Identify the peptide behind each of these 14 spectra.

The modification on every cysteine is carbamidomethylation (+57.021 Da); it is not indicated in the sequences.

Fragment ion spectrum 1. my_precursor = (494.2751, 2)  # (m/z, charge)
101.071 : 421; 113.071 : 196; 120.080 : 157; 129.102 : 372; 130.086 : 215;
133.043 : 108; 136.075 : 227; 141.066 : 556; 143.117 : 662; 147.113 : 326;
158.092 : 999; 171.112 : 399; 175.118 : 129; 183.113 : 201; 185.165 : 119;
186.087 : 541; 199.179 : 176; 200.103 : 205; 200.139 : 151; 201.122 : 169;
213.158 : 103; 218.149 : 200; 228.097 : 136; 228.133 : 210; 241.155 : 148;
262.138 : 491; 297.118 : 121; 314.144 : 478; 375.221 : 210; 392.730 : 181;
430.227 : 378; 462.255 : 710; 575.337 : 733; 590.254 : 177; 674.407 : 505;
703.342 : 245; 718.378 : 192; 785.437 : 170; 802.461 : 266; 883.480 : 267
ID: NAQVISLDK
Confidence: 99%
Peak identities:
101.071 : 421 imm Q; 113.071 : 196 ?; 120.080 : 157 ?; 129.102 : 372 y1-H2O; 130.086 : 215 y1-NH3;
133.043 : 108 ?; 136.075 : 227 ?; 141.066 : 556 ?; 143.117 : 662 ?; 147.113 : 326 y1;
158.092 : 999 a2; 171.112 : 399 ?; 175.118 : 129 ?; 183.113 : 201 IS-H2O internal; 185.165 : 119 VI-CO internal;
186.087 : 541 b2; 199.179 : 176 ?; 200.103 : 205 AQ internal; 200.139 : 151 QV-CO internal; 201.122 : 169 IS internal;
213.158 : 103 VI internal; 218.149 : 200 ?; 228.097 : 136 ?; 228.133 : 210 QV internal; 241.155 : 148 ?;
262.138 : 491 y2; 297.118 : 121 b3-NH3; 314.144 : 478 b3; 375.221 : 210 y3; 392.730 : 181 y7-H2O^2+;
430.227 : 378 ?; 462.255 : 710 y4; 575.337 : 733 y5; 590.254 : 177 ?; 674.407 : 505 y6;
703.342 : 245 ?; 718.378 : 192 ?; 785.437 : 170 y7-NH3; 802.461 : 266 y7; 883.480 : 267 ?

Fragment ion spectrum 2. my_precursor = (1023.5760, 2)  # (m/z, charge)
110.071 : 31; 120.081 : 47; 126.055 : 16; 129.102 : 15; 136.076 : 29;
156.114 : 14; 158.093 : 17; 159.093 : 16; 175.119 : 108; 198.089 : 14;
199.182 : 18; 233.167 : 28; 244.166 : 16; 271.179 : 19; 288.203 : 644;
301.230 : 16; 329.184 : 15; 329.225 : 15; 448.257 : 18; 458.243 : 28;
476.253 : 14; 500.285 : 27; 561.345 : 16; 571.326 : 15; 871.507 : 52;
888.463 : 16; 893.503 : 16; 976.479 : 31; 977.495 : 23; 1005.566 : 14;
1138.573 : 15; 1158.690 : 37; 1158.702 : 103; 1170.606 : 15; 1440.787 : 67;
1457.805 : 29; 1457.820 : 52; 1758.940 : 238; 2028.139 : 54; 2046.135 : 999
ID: IFGTGLPSDLLLYRPDLR
Confidence: 90%
Peak identities:
110.071 : 31 ?; 120.081 : 47 imm F; 126.055 : 16 ?; 129.102 : 15 ?; 136.076 : 29 imm Y;
156.114 : 14 ?; 158.093 : 17 y1-NH3; 159.093 : 16 ?; 175.119 : 108 y1; 198.089 : 14 ?;
199.182 : 18 ?; 233.167 : 28 a2; 244.166 : 16 ?; 271.179 : 19 y2-NH3; 288.203 : 644 y2;
301.230 : 16 ?; 329.184 : 15 GTGL internal; 329.225 : 15 ?; 448.257 : 18 a5; 458.243 : 28 b5-H2O;
476.253 : 14 b5; 500.285 : 27 y4; 561.345 : 16 ?; 571.326 : 15 b6-H2O; 871.507 : 52 ?;
888.463 : 16 b9; 893.503 : 16 y16^2+; 976.479 : 31 ?; 977.495 : 23 ?; 1005.566 : 14 ?;
1138.573 : 15 ?; 1158.690 : 37 ?; 1158.702 : 103 y9; 1170.606 : 15 ?; 1440.787 : 67 y12-NH3;
1457.805 : 29 y12; 1457.820 : 52 ?; 1758.940 : 238 b16; 2028.139 : 54 ?; 2046.135 : 999 prec

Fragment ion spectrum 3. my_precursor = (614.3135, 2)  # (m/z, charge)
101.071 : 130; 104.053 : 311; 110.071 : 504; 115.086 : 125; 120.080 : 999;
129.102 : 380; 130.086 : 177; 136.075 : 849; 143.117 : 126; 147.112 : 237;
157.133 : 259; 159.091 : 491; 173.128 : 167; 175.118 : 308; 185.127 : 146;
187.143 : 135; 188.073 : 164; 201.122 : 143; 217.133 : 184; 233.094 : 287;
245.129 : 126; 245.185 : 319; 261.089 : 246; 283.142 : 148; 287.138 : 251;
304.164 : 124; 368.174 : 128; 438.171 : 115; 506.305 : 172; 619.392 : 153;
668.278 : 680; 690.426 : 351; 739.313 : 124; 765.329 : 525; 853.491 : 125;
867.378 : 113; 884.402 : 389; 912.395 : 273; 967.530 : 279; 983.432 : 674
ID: MENYALLAFR
Confidence: 99%
Peak identities:
101.071 : 130 ?; 104.053 : 311 imm M; 110.071 : 504 ?; 115.086 : 125 ?; 120.080 : 999 imm F;
129.102 : 380 ?; 130.086 : 177 ?; 136.075 : 849 imm Y; 143.117 : 126 ?; 147.112 : 237 ?;
157.133 : 259 ?; 159.091 : 491 ?; 173.128 : 167 ?; 175.118 : 308 y1; 185.127 : 146 ?;
187.143 : 135 ?; 188.073 : 164 ?; 201.122 : 143 ?; 217.133 : 184 ?; 233.094 : 287 a2;
245.129 : 126 ?; 245.185 : 319 ?; 261.089 : 246 b2; 283.142 : 148 ?; 287.138 : 251 ?;
304.164 : 124 ?; 368.174 : 128 ?; 438.171 : 115 ?; 506.305 : 172 y4; 619.392 : 153 y5;
668.278 : 680 ?; 690.426 : 351 y6; 739.313 : 124 ?; 765.329 : 525 ?; 853.491 : 125 y7;
867.378 : 113 ?; 884.402 : 389 ?; 912.395 : 273 ?; 967.530 : 279 y8; 983.432 : 674 ?

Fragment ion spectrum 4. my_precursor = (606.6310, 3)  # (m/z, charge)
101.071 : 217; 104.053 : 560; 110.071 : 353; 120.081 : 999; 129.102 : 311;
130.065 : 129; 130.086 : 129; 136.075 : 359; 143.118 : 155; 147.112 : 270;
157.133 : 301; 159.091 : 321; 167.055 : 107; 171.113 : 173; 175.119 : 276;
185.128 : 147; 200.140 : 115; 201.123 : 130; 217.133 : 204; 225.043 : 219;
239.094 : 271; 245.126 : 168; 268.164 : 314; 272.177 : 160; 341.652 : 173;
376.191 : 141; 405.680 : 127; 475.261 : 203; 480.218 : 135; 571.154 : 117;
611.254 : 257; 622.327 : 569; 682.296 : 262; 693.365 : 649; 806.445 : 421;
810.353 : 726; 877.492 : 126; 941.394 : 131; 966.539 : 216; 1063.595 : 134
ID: HNLDMAQMALAFVNSR
Confidence: 99%
Peak identities:
101.071 : 217 imm Q; 104.053 : 560 imm M; 110.071 : 353 imm H; 120.081 : 999 imm F; 129.102 : 311 ?;
130.065 : 129 ?; 130.086 : 129 ?; 136.075 : 359 ?; 143.118 : 155 ?; 147.112 : 270 ?;
157.133 : 301 AL-CO internal; 159.091 : 321 ?; 167.055 : 107 ?; 171.113 : 173 ?; 175.119 : 276 y1;
185.128 : 147 AL internal; 200.140 : 115 ?; 201.123 : 130 ?; 217.133 : 204 ?; 225.043 : 219 ?;
239.094 : 271 ?; 245.126 : 168 y2-NH3; 268.164 : 314 ?; 272.177 : 160 ?; 341.652 : 173 b6^2+;
376.191 : 141 y3; 405.680 : 127 b7^2+; 475.261 : 203 y4; 480.218 : 135 b4; 571.154 : 117 ?;
611.254 : 257 b5; 622.327 : 569 y5; 682.296 : 262 b6; 693.365 : 649 y6; 806.445 : 421 y7;
810.353 : 726 b7; 877.492 : 126 y8; 941.394 : 131 b8; 966.539 : 216 ?; 1063.595 : 134 ?

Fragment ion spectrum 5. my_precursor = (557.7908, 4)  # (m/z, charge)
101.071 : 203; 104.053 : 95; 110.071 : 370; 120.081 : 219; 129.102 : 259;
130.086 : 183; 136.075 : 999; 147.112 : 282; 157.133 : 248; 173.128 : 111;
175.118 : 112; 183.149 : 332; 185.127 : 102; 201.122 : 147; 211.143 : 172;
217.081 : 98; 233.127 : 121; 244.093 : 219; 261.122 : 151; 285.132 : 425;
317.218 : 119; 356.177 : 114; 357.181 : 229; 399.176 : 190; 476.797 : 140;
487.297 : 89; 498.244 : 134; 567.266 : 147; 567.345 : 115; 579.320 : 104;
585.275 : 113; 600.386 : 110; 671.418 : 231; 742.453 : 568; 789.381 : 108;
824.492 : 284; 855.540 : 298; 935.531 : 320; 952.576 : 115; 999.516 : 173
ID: FHNVSYTDQALQSAVHLAVK
Confidence: 90%
Peak identities:
101.071 : 203 imm Q; 104.053 : 95 ?; 110.071 : 370 imm H; 120.081 : 219 imm F; 129.102 : 259 y1-H2O;
130.086 : 183 y1-NH3; 136.075 : 999 imm Y; 147.112 : 282 y1; 157.133 : 248 AL-CO internal; 173.128 : 111 ?;
175.118 : 112 ?; 183.149 : 332 ?; 185.127 : 102 AL internal; 201.122 : 147 ?; 211.143 : 172 ?;
217.081 : 98 TD internal; 233.127 : 121 ?; 244.093 : 219 DQ internal; 261.122 : 151 ?; 285.132 : 425 b2;
317.218 : 119 y3; 356.177 : 114 ?; 357.181 : 229 ?; 399.176 : 190 b3; 476.797 : 140 ?;
487.297 : 89 ?; 498.244 : 134 b4; 567.266 : 147 b5-H2O; 567.345 : 115 ?; 579.320 : 104 ?;
585.275 : 113 b5; 600.386 : 110 ?; 671.418 : 231 ?; 742.453 : 568 ?; 789.381 : 108 ?;
824.492 : 284 y8; 855.540 : 298 ?; 935.531 : 320 y9-NH3; 952.576 : 115 ?; 999.516 : 173 ?

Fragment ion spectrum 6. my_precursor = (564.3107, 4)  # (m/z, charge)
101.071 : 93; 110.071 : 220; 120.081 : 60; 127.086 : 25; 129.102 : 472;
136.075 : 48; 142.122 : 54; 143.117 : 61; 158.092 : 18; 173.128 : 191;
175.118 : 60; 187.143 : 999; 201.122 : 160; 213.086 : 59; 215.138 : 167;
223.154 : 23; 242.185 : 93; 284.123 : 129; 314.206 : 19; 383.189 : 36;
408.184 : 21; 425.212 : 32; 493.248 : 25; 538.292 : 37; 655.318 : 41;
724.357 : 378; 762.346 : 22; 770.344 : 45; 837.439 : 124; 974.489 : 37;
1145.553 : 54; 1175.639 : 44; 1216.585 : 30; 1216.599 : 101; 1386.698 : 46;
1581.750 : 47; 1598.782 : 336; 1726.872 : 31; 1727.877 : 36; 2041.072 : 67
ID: TLSIIKPDAVAGNHIGEIYSR
Confidence: 99%
Peak identities:
101.071 : 93 ?; 110.071 : 220 imm H; 120.081 : 60 ?; 127.086 : 25 ?; 129.102 : 472 ?;
136.075 : 48 imm Y; 142.122 : 54 ?; 143.117 : 61 ?; 158.092 : 18 y1-NH3; 173.128 : 191 LS-CO internal;
175.118 : 60 y1; 187.143 : 999 a2; 201.122 : 160 LS internal; 213.086 : 59 PD internal; 215.138 : 167 b2;
223.154 : 23 ?; 242.185 : 93 IK internal; 284.123 : 129 PDA internal; 314.206 : 19 LSI internal; 383.189 : 36 PDAV internal;
408.184 : 21 y3-NH3; 425.212 : 32 y3; 493.248 : 25 ?; 538.292 : 37 y4; 655.318 : 41 ?;
724.357 : 378 y6; 762.346 : 22 ?; 770.344 : 45 ?; 837.439 : 124 y7; 974.489 : 37 y8;
1145.553 : 54 y10; 1175.639 : 44 ?; 1216.585 : 30 ?; 1216.599 : 101 y11; 1386.698 : 46 y13;
1581.750 : 47 y15-NH3; 1598.782 : 336 y15; 1726.872 : 31 y16; 1727.877 : 36 y16 isotope; 2041.072 : 67 ?

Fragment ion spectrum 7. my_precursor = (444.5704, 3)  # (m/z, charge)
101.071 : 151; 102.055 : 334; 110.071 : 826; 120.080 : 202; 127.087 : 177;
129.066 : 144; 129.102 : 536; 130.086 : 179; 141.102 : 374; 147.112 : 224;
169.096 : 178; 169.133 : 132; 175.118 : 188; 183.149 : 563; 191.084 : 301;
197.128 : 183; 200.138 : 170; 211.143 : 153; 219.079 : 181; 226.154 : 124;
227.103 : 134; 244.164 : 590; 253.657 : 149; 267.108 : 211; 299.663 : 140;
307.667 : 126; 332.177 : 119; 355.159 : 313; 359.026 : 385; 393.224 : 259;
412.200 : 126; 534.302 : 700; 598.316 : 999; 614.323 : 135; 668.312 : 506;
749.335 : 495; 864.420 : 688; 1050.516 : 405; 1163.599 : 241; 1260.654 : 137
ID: APISVHEPEQPK
Confidence: 99%
Peak identities:
101.071 : 151 imm Q; 102.055 : 334 imm E; 110.071 : 826 imm H; 120.080 : 202 ?; 127.087 : 177 ?;
129.066 : 144 ?; 129.102 : 536 y1-H2O; 130.086 : 179 y1-NH3; 141.102 : 374 a2; 147.112 : 224 y1;
169.096 : 178 b2; 169.133 : 132 ?; 175.118 : 188 ?; 183.149 : 563 PI-CO internal; 191.084 : 301 ?;
197.128 : 183 ?; 200.138 : 170 ?; 211.143 : 153 PI internal; 219.079 : 181 ?; 226.154 : 124 y2-H2O;
227.103 : 134 EP internal; 244.164 : 590 y2; 253.657 : 149 ?; 267.108 : 211 HE internal; 299.663 : 140 y5^2+;
307.667 : 126 ?; 332.177 : 119 ?; 355.159 : 313 PEQ internal; 359.026 : 385 ?; 393.224 : 259 ?;
412.200 : 126 ?; 534.302 : 700 PISVH internal; 598.316 : 999 y5; 614.323 : 135 ?; 668.312 : 506 ?;
749.335 : 495 ?; 864.420 : 688 y7; 1050.516 : 405 y9; 1163.599 : 241 y10; 1260.654 : 137 y11

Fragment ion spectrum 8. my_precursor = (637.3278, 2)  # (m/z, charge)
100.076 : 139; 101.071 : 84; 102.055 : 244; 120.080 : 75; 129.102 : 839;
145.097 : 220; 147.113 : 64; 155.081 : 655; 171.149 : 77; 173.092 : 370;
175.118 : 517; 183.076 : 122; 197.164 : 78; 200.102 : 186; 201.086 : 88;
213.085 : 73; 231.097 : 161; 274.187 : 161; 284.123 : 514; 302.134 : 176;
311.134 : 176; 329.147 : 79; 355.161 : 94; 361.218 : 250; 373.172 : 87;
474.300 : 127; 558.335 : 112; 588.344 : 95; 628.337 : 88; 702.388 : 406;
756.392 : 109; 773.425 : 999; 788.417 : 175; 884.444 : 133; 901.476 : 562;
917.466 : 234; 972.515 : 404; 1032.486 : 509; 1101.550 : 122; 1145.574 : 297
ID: ATEAQANNLSVR
Confidence: 99%
Peak identities:
100.076 : 139 ?; 101.071 : 84 imm Q; 102.055 : 244 imm E; 120.080 : 75 ?; 129.102 : 839 ?;
145.097 : 220 a2; 147.113 : 64 ?; 155.081 : 655 b2-H2O; 171.149 : 77 ?; 173.092 : 370 b2;
175.118 : 517 y1; 183.076 : 122 EA-H2O internal; 197.164 : 78 ?; 200.102 : 186 AQ internal; 201.086 : 88 EA internal;
213.085 : 73 TE-H2O internal; 231.097 : 161 TE internal; 274.187 : 161 y2; 284.123 : 514 b3-H2O; 302.134 : 176 b3;
311.134 : 176 EAQ-H2O internal; 329.147 : 79 EAQ internal; 355.161 : 94 b4-H2O; 361.218 : 250 y3; 373.172 : 87 b4;
474.300 : 127 y4; 558.335 : 112 ?; 588.344 : 95 y5; 628.337 : 88 ?; 702.388 : 406 y6;
756.392 : 109 y7-NH3; 773.425 : 999 y7; 788.417 : 175 ?; 884.444 : 133 y8-NH3; 901.476 : 562 y8;
917.466 : 234 ?; 972.515 : 404 y9; 1032.486 : 509 ?; 1101.550 : 122 y10; 1145.574 : 297 ?

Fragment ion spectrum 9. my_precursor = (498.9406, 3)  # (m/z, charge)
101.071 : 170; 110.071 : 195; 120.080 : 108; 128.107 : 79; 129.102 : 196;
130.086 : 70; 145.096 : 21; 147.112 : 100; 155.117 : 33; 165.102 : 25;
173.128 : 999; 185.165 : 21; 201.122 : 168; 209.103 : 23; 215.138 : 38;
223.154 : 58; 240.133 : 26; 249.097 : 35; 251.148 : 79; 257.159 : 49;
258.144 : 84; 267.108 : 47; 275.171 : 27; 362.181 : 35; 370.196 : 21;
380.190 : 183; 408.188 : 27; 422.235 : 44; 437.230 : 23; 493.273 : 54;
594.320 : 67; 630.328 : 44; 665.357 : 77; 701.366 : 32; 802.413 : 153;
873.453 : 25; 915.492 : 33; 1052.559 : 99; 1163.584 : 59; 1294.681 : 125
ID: TVNKHLEHIFEK
Confidence: 90%
Peak identities:
101.071 : 170 ?; 110.071 : 195 imm H; 120.080 : 108 imm F; 128.107 : 79 ?; 129.102 : 196 y1-H2O;
130.086 : 70 y1-NH3; 145.096 : 21 ?; 147.112 : 100 y1; 155.117 : 33 ?; 165.102 : 25 ?;
173.128 : 999 a2; 185.165 : 21 ?; 201.122 : 168 b2; 209.103 : 23 ?; 215.138 : 38 ?;
223.154 : 58 HL-CO internal; 240.133 : 26 ?; 249.097 : 35 EH-H2O internal; 251.148 : 79 HL internal; 257.159 : 49 ?;
258.144 : 84 y2-H2O; 267.108 : 47 EH internal; 275.171 : 27 ?; 362.181 : 35 HLE-H2O internal; 370.196 : 21 ?;
380.190 : 183 HLE internal; 408.188 : 27 ?; 422.235 : 44 ?; 437.230 : 23 ?; 493.273 : 54 prec-NH3^3+;
594.320 : 67 ?; 630.328 : 44 ?; 665.357 : 77 ?; 701.366 : 32 ?; 802.413 : 153 y6;
873.453 : 25 ?; 915.492 : 33 y7; 1052.559 : 99 y8; 1163.584 : 59 ?; 1294.681 : 125 y10

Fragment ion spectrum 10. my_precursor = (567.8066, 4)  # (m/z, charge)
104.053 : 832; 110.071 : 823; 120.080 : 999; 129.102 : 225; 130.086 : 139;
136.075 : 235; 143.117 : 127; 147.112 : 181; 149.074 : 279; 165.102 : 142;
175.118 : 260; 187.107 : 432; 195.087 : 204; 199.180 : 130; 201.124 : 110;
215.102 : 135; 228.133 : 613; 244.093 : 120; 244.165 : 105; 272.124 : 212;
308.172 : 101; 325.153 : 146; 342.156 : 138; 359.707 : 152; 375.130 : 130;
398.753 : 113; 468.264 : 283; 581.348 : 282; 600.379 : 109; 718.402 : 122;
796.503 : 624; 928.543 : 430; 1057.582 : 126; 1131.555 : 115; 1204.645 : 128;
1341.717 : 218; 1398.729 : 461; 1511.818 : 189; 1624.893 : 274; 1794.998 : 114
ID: MQDVGIIIGHFEPLHLGHVR
Confidence: 99%
Peak identities:
104.053 : 832 imm M; 110.071 : 823 imm H; 120.080 : 999 imm F; 129.102 : 225 ?; 130.086 : 139 ?;
136.075 : 235 ?; 143.117 : 127 ?; 147.112 : 181 ?; 149.074 : 279 ?; 165.102 : 142 ?;
175.118 : 260 y1; 187.107 : 432 DV-CO internal; 195.087 : 204 GH internal; 199.180 : 130 ?; 201.124 : 110 ?;
215.102 : 135 DV internal; 228.133 : 613 ?; 244.093 : 120 QD internal; 244.165 : 105 ?; 272.124 : 212 DVG internal;
308.172 : 101 IGH internal; 325.153 : 146 ?; 342.156 : 138 GHF internal; 359.707 : 152 y6^2+; 375.130 : 130 b3;
398.753 : 113 ?; 468.264 : 283 y4; 581.348 : 282 y5; 600.379 : 109 ?; 718.402 : 122 y6;
796.503 : 624 ?; 928.543 : 430 y8; 1057.582 : 126 y9; 1131.555 : 115 ?; 1204.645 : 128 y10;
1341.717 : 218 y11; 1398.729 : 461 y12; 1511.818 : 189 y13; 1624.893 : 274 y14; 1794.998 : 114 y16

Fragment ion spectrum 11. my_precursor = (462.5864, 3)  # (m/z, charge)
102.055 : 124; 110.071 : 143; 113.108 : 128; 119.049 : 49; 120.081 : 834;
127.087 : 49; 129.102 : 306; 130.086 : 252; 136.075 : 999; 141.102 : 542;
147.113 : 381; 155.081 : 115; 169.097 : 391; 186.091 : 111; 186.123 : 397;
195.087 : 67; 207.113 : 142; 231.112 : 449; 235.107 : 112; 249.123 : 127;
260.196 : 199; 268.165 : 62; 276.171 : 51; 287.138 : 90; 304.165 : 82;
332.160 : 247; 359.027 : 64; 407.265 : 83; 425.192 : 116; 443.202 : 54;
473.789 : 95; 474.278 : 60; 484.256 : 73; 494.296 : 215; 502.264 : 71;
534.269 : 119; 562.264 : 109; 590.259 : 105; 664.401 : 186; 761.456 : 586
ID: HGFTLEQIEALK
Confidence: 90%
Peak identities:
102.055 : 124 imm E; 110.071 : 143 imm H; 113.108 : 128 ?; 119.049 : 49 ?; 120.081 : 834 imm F;
127.087 : 49 ?; 129.102 : 306 y1-H2O; 130.086 : 252 y1-NH3; 136.075 : 999 ?; 141.102 : 542 ?;
147.113 : 381 y1; 155.081 : 115 ?; 169.097 : 391 ?; 186.091 : 111 ?; 186.123 : 397 ?;
195.087 : 67 b2; 207.113 : 142 ?; 231.112 : 449 ?; 235.107 : 112 ?; 249.123 : 127 ?;
260.196 : 199 y2; 268.165 : 62 ?; 276.171 : 51 ?; 287.138 : 90 ?; 304.165 : 82 ?;
332.160 : 247 ?; 359.027 : 64 ?; 407.265 : 83 ?; 425.192 : 116 b4-H2O; 443.202 : 54 b4;
473.789 : 95 ?; 474.278 : 60 ?; 484.256 : 73 ?; 494.296 : 215 ?; 502.264 : 71 ?;
534.269 : 119 ?; 562.264 : 109 ?; 590.259 : 105 ?; 664.401 : 186 ?; 761.456 : 586 ?

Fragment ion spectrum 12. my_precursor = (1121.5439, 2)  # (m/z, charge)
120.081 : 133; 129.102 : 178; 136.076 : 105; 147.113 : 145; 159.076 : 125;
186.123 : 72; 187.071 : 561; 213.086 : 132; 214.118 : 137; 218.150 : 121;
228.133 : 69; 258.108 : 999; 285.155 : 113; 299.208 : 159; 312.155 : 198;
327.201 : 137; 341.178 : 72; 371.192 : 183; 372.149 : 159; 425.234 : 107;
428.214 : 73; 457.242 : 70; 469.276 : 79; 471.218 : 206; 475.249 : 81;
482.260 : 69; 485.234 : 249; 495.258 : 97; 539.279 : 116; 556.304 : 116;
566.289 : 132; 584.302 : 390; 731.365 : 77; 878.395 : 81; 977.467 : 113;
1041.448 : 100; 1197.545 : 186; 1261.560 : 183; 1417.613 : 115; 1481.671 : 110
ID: DAAIGGVLGAGVGYYM(ox)QQQEAK
Confidence: 99%
Peak identities:
120.081 : 133 ?; 129.102 : 178 y1-H2O; 136.076 : 105 imm Y; 147.113 : 145 y1; 159.076 : 125 a2;
186.123 : 72 ?; 187.071 : 561 b2; 213.086 : 132 ?; 214.118 : 137 GGV internal; 218.150 : 121 y2;
228.133 : 69 IGG internal; 258.108 : 999 b3; 285.155 : 113 GAGV internal; 299.208 : 159 ?; 312.155 : 198 ?;
327.201 : 137 IGGV internal; 341.178 : 72 ?; 371.192 : 183 b4; 372.149 : 159 ?; 425.234 : 107 ?;
428.214 : 73 b5; 457.242 : 70 y4-H2O; 469.276 : 79 ?; 471.218 : 206 ?; 475.249 : 81 y4;
482.260 : 69 ?; 485.234 : 249 b6; 495.258 : 97 ?; 539.279 : 116 ?; 556.304 : 116 a7;
566.289 : 132 b7-H2O; 584.302 : 390 b7; 731.365 : 77 y6; 878.395 : 81 y7; 977.467 : 113 y8-CH4SO;
1041.448 : 100 ?; 1197.545 : 186 y10-CH4SO; 1261.560 : 183 y10; 1417.613 : 115 ?; 1481.671 : 110 ?

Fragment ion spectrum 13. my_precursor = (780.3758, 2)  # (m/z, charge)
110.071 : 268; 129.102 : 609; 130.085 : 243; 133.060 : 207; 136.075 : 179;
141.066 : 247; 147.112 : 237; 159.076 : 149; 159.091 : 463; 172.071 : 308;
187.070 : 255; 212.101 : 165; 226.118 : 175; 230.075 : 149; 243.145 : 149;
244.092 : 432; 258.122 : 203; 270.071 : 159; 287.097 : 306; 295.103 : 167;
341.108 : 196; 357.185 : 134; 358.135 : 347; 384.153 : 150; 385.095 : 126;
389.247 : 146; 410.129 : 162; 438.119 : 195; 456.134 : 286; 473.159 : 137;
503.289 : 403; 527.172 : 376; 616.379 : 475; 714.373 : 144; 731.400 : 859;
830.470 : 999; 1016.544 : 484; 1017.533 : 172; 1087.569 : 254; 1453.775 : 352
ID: ADNGDAWVDINNKK
Confidence: 98%
Peak identities:
110.071 : 268 ?; 129.102 : 609 y1-H2O; 130.085 : 243 y1-NH3; 133.060 : 207 ?; 136.075 : 179 ?;
141.066 : 247 ?; 147.112 : 237 y1; 159.076 : 149 a2; 159.091 : 463 imm W; 172.071 : 308 NG internal;
187.070 : 255 b2; 212.101 : 165 ?; 226.118 : 175 ?; 230.075 : 149 DN internal; 243.145 : 149 NK internal;
244.092 : 432 GDA internal; 258.122 : 203 AW internal; 270.071 : 159 ?; 287.097 : 306 DNG internal; 295.103 : 167 ?;
341.108 : 196 b4-NH3; 357.185 : 134 NNK internal; 358.135 : 347 b4; 384.153 : 150 ?; 385.095 : 126 ?;
389.247 : 146 y3; 410.129 : 162 ?; 438.119 : 195 ?; 456.134 : 286 b5-NH3; 473.159 : 137 b5;
503.289 : 403 y4; 527.172 : 376 b6-NH3; 616.379 : 475 y5; 714.373 : 144 y6-NH3; 731.400 : 859 y6;
830.470 : 999 y7; 1016.544 : 484 y8; 1017.533 : 172 ?; 1087.569 : 254 y9; 1453.775 : 352 ?

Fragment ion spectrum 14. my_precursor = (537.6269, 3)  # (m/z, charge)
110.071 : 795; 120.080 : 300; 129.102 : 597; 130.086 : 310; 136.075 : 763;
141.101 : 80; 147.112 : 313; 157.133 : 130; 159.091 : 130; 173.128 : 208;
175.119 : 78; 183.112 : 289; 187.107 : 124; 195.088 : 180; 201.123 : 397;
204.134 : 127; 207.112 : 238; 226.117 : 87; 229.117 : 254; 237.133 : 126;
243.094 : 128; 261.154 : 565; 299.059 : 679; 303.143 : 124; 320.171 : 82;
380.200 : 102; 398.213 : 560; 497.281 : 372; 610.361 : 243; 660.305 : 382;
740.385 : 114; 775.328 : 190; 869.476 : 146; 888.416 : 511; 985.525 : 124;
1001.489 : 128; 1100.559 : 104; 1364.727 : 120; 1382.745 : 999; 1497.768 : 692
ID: AVNGVFDQGLVNLHK
Confidence: 90%
Peak identities:
110.071 : 795 imm H; 120.080 : 300 imm F; 129.102 : 597 y1-H2O; 130.086 : 310 y1-NH3; 136.075 : 763 ?;
141.101 : 80 ?; 147.112 : 313 y1; 157.133 : 130 ?; 159.091 : 130 ?; 173.128 : 208 ?;
175.119 : 78 ?; 183.112 : 289 ?; 187.107 : 124 ?; 195.088 : 180 ?; 201.123 : 397 ?;
204.134 : 127 ?; 207.112 : 238 ?; 226.117 : 87 ?; 229.117 : 254 ?; 237.133 : 126 ?;
243.094 : 128 ?; 261.154 : 565 ?; 299.059 : 679 ?; 303.143 : 124 ?; 320.171 : 82 ?;
380.200 : 102 ?; 398.213 : 560 ?; 497.281 : 372 ?; 610.361 : 243 y5; 660.305 : 382 ?;
740.385 : 114 ?; 775.328 : 190 ?; 869.476 : 146 ?; 888.416 : 511 b9; 985.525 : 124 ?;
1001.489 : 128 b10; 1100.559 : 104 b11; 1364.727 : 120 ?; 1382.745 : 999 ?; 1497.768 : 692 ?

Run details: The sample was digested using trypsin. The mass spectrometer was Q Exactive. These are deconvoluted peaks, so an ion of higher charge, the precursor included, can appear at its 1+ m/z.